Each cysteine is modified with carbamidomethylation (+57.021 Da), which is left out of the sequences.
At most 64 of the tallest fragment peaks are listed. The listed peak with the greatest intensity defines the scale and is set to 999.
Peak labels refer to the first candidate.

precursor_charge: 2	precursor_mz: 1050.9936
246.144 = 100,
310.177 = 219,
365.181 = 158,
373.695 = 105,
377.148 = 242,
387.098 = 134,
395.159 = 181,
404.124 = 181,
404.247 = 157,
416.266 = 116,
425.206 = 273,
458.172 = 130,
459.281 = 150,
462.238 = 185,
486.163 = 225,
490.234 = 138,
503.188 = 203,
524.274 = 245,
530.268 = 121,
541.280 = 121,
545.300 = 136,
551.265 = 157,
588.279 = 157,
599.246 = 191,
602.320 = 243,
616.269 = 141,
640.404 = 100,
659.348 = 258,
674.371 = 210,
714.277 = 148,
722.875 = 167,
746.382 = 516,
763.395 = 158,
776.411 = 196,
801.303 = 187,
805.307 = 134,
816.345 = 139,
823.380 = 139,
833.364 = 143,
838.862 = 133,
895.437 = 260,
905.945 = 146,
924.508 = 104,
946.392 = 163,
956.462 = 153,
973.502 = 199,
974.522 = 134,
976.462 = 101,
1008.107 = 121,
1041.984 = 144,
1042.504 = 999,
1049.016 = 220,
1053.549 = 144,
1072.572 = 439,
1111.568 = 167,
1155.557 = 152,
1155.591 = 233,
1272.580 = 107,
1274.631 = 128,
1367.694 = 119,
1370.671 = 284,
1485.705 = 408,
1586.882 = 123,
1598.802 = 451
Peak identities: 1042.504 = y8, 1598.802 = y13, 1485.705 = y12, 1370.671 = y11, 425.206 = y3, 895.437 = y7, 524.274 = y4, 1155.591 = y9, 486.163 = b4-NH3, 310.177 = y2, 503.188 = b4, 599.246 = b5-NH3, 801.303 = b7-NH3, 404.124 = b3, 946.392 = b8, 588.279 = a5, 714.277 = b6-NH3, 1041.984 = prec-H2O^2, 616.269 = b5, 387.098 = b3-NH3
Top candidate: QDCVLDSQLFEEIVDYK
Confidence: 0.99
Mods: only the fixed ones
Formula: C92H141N21O33S
Calculated mass: 2099.9721 Da
Mass error: +0.2 ppm
Bonds covered: 10 of 16
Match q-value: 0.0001
Measured neutral mass: 2099.973 Da
Residues the ladder does not order: Q1-C3, S7-Q8, E11-I13, Y16-K17

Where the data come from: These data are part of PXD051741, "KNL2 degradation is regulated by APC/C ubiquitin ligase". Source organism: Arabidopsis thaliana. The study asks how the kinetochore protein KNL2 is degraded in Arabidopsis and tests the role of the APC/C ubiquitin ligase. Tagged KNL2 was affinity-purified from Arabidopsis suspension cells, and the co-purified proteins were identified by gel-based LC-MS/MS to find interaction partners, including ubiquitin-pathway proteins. Sample details: extract: IgG bead affinity purification, in-gel tryptic digest. Protein digestion was performed with trypsin. Spectra were acquired on maXis.